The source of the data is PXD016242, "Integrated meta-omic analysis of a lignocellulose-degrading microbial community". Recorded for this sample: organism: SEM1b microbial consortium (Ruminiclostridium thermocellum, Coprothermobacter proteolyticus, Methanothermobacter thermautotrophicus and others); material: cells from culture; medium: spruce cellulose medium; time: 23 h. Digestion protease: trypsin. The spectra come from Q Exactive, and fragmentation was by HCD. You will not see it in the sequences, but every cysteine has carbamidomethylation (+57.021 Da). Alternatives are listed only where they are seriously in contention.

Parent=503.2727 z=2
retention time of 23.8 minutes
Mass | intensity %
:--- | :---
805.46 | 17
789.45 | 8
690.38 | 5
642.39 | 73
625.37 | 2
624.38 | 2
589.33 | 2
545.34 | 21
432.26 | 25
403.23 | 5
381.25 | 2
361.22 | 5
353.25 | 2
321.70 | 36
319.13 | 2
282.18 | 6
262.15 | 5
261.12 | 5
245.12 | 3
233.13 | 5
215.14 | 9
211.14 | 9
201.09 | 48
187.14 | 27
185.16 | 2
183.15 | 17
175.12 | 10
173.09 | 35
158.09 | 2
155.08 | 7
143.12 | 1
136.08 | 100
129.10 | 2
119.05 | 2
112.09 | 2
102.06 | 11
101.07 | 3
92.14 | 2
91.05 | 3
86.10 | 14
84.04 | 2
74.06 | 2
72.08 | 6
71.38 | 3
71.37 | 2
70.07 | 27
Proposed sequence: AEYPLAVSR (prob. 99%)
Elemental formula: C45H72N12O14; Precursor mass error: +1.7 ppm; Intensity explained: 86%; Cleavages seen: 7 of 8; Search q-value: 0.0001; Protein: NADH dehydrogenase (Quinone) (Cthe_0429, A3DCI8); Organism: Acetivibrio thermocellus; Observed mass: 1004.531 Da; Order not shown by the fragments: A1-E2
Ion assignments: immonium P 70.07, immonium V 72.08, immonium E-H2O 84.04, immonium L/I 86.10, immonium E 102.06, immonium R-NH3 112.09, immonium Y 136.08, y1-NH3+ 158.09, a2+ 173.09, y1+ 175.12, internal PL-CO 183.15, b2+ 201.09, internal PL 211.14, internal YP-CO 233.13, y2-NH3+ 245.12, internal YP 261.12, y2+ 262.15, internal PLA 282.18, y6++ 321.70, y3+ 361.22, internal PLAV 381.25, y7++ 403.23, y4+ 432.26, y5+ 545.34, y6-H2O+ 624.38, y6-NH3+ 625.37, y6+ 642.39, y7+ 805.46